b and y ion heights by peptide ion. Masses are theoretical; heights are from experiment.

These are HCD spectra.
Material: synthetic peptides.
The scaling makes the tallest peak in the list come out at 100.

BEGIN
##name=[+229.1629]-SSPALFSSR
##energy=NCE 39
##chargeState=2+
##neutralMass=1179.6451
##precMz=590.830
MZ  I(rel)  annotation
175.119  82  y1
262.151  15  y2
317.202  48  b1
349.183  12  y3
404.234  52  b2
496.251  12  y4
501.287  3  b3
572.324  100  b4
609.336  6  y5
680.373  6  y6
685.408  73  b5
777.425  27  y7
832.477  15  b6
864.457  15  y8
919.509  6  b7
1006.541  9  b8
END

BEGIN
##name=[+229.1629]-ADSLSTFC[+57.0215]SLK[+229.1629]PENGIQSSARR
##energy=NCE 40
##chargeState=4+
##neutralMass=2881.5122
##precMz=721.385
MZ  I(rel)  annotation
175.119  100  y1
288.664  6  y5(2+)
301.207  19  b1
331.220  4  y2
352.694  10  y6(2+)
402.257  4  y3
409.236  2  y7(2+)
416.234  56  b2
437.746  8  y8(2+)
489.289  6  y4
494.768  23  y9(2+)
503.266  79  b3
524.632  4  y12(3+)
559.289  15  y10(2+)
562.327  8  y13(3+)
576.321  15  y5
591.337  4  y14(3+)
607.815  35  y11(2+)
616.350  69  b4
644.681  6  y15(3+)
693.704  6  y16(3+)
703.382  62  b5
704.380  38  y6
727.386  10  y17(3+)
756.397  12  y18(3+)
804.430  63  b6
823.102  6  y20(3+)
834.955  50  b11(2+)
842.986  8  y13(2+)
861.445  8  y21(3+)
874.485  8  y8
886.502  15  y14(2+)
903.474  17  b21(3+)
948.003  6  b13(2+)
951.498  27  b7
966.518  35  y15(2+)
988.528  12  y9
1005.024  13  b14(2+)
1033.535  23  b15(2+)
1040.052  12  y16(2+)
1090.576  12  y17(2+)
1111.529  17  b8
1134.092  15  y18(2+)
1214.624  21  y11
1276.657  8  b20(2+)
1311.645  8  b10
END

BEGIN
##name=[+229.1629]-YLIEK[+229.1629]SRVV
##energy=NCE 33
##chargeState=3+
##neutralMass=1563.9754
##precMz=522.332
MZ  I(rel)  annotation
118.086  21  y1
217.155  29  y2
373.256  5  y3
393.234  42  b1
409.276  100  y5(2+)
460.288  11  y4
473.798  16  y6(2+)
506.318  84  b2
530.340  32  y7(2+)
553.355  100  b5(2+)
586.882  79  y8(2+)
596.871  42  b6(2+)
619.402  32  b3
748.444  26  b4
946.588  5  y6
END

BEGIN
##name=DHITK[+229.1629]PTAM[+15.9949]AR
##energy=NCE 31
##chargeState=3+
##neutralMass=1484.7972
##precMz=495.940
MZ  I(rel)  annotation
175.119  6  y1
253.093  100  b2
331.668  1  y6(2+)
366.177  20  b3
412.745  34  b5(2+)
467.225  5  b4
510.297  12  y7(2+)
560.821  69  y8(2+)
565.276  2  y5
617.363  59  y9(2+)
620.831  2  b9(2+)
662.329  51  y6
END

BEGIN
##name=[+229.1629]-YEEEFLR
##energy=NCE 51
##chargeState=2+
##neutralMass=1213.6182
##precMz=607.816
MZ  I(rel)  annotation
175.119  100  y1
288.203  10  y2
393.234  43  b1
435.271  14  y3
522.276  79  b2
564.314  7  y4
651.319  64  b3
693.357  3  y5
780.361  23  b4
822.399  3  y6
END